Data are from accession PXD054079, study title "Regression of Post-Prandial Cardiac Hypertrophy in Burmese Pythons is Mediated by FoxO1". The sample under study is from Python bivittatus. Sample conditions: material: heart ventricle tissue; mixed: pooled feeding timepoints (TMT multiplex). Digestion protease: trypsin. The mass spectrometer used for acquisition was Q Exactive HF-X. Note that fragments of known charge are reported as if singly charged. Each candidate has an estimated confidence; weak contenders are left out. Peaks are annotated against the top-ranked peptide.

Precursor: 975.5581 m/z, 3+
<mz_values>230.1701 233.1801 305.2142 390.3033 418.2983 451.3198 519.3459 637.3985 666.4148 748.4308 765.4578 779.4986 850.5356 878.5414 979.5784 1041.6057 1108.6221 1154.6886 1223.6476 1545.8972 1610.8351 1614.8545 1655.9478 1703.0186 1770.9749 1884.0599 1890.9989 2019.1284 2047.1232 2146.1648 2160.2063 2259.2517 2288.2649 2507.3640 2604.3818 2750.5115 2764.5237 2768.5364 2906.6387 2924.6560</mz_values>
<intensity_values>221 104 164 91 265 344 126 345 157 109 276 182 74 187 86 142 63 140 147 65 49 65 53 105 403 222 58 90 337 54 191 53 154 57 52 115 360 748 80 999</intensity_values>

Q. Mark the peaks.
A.
- y1 +K[TMTpro], 451.3198
- y2 +W, 637.3985
- y3 +Q, 765.4578
- y4 +I, 878.5414
- y5 +Y, 1041.6057
- y6 +L, 1154.6886
- y12, 2146.1648
- y13 +L, 2259.2517
- y15 +TF, 2507.3640
- b1 +[TMTpro]-L, 418.2983
- b2 +T, 519.3459
- b3 +F, 666.4148
- b4 +L, 779.4986
- b5 +A, 850.5356
- b6 +E, 979.5784
- b7 +E, 1108.6221
- b8 +D, 1223.6476
- b9 +K[TMTpro], 1655.9478
- b10 +D, 1770.9749
- b11 +L, 1884.0599
- b12 +Y, 2047.1232
- b13 +I, 2160.2063
- b14 +Q, 2288.2649
- y3-NH3, 748.4308
- a1, 390.3033
- a12, 2019.1284
- p, 2924.6560
- tag ion, 305.2142

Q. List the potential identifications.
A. [TMTpro]-LTFLAEEDK[TMTpro]DLYIQWK[TMTpro]
Confidence: 0.99
Other candidates: n/a

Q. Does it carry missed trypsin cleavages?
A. Missed after K9; count 1.

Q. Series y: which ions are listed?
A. y1, y2, y3, y4, y5, y6, y12, y13 and y15.

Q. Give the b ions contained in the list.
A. b1, b2, b3, b4, b5, b6, b7, b8, b9, b10, b11, b12, b13 and b14.